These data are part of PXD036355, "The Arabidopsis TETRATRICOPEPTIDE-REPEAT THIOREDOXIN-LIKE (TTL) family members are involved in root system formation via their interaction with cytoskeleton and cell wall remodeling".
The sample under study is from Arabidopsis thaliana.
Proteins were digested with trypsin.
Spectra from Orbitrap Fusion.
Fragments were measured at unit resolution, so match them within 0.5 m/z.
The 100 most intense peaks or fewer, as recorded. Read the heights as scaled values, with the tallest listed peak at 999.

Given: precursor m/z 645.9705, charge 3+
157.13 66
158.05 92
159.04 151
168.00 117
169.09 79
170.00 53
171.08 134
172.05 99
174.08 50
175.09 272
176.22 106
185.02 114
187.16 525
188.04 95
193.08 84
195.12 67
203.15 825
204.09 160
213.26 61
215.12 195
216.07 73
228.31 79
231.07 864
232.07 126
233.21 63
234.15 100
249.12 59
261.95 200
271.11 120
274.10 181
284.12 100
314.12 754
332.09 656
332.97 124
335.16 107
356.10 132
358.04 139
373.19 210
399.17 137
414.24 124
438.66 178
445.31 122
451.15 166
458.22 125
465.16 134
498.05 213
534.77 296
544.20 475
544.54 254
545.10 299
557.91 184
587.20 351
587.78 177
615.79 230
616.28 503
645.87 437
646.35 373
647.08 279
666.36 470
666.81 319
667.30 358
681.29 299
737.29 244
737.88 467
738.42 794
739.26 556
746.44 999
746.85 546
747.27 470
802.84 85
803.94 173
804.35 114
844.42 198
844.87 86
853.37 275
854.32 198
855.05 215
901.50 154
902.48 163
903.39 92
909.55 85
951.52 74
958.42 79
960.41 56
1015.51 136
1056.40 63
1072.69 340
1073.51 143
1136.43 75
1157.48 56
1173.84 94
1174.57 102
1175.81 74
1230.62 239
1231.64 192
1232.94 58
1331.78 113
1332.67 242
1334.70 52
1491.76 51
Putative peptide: TETLC(cam)TGTGNYGHGNVVR (prob. 99%)
Calculated monoisotopic mass: 1934.8905 Da | Error: -0.4 ppm | Matched intensity: 48% | Bonds covered: 15 of 17
Peaks accounted for: [(157.13, "y1-H2O"), (158.05, "y1-NH3"), (175.09, "y1"), (187.16, "y3(2+)"), (203.15, "a2"), (231.07, "b2"), (274.10, "y2"), (314.12, "b3-H2O"), (332.09, "b3"), (356.10, "y3-NH3"), (373.19, "y3"), (445.31, "b4"), (451.15, "y8(2+)"), (498.05, "y14(3+)"), (544.20, "y5"), (587.78, "y11(2+)"), (616.28, "y12(2+)"), (666.36, "y13(2+)"), (681.29, "y6"), (738.42, "y7"), (746.44, "y14(2+)"), (802.84, "y15(2+)"), (853.37, "y16(2+)"), (901.50, "y8"), (1015.51, "y9"), (1072.69, "y10"), (1073.51, "y10+i"), (1230.62, "y12"), (1231.64, "y12+i"), (1331.78, "y13"), (1491.76, "y14")]